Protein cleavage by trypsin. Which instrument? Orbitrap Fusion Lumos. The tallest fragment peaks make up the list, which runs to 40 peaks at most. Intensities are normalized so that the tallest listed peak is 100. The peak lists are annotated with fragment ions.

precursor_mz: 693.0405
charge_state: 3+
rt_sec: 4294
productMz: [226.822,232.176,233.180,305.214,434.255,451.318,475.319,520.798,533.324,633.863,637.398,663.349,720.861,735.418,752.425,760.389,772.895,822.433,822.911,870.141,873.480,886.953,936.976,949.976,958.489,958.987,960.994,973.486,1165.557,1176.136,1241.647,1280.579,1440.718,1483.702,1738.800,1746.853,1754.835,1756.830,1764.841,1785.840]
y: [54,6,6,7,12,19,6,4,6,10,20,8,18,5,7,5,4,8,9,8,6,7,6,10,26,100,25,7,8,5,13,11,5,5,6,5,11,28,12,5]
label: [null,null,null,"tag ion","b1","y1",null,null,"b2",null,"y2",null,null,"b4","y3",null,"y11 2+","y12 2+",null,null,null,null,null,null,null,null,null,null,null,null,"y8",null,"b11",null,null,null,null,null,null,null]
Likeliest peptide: [TMTpro]-EVTTTPLAADDWK[TMTpro] with a sodium ion in place of a proton (+21.982 Da); the site is not settled [high, 90%]